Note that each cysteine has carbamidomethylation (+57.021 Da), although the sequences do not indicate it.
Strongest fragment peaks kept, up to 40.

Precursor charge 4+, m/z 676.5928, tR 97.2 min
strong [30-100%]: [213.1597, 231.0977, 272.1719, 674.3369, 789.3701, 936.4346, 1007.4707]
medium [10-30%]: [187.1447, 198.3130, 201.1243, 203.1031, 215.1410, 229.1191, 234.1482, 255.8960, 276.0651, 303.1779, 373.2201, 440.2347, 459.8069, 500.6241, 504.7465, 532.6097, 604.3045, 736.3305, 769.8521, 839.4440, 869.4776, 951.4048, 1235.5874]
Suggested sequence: LVLSGGPLGLMQAACDIAFDYAHQR (90%)
Calculated mass: 2702.3309 Da | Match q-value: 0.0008 | Neutral mass: 2702.342 Da | Stretches of unproven order: L1-V2, L3-C15, D16-I17, Y21-A22, Q24-R25
Fragment annotation:
mz,ion
303.1779,y2
440.2347,y3
674.3369,y5
789.3701,y6
936.4346,y7
1007.4707,y8
1235.5874,y10
213.1597,b2

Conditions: Protease used: trypsin. Fragmentation was done with HCD.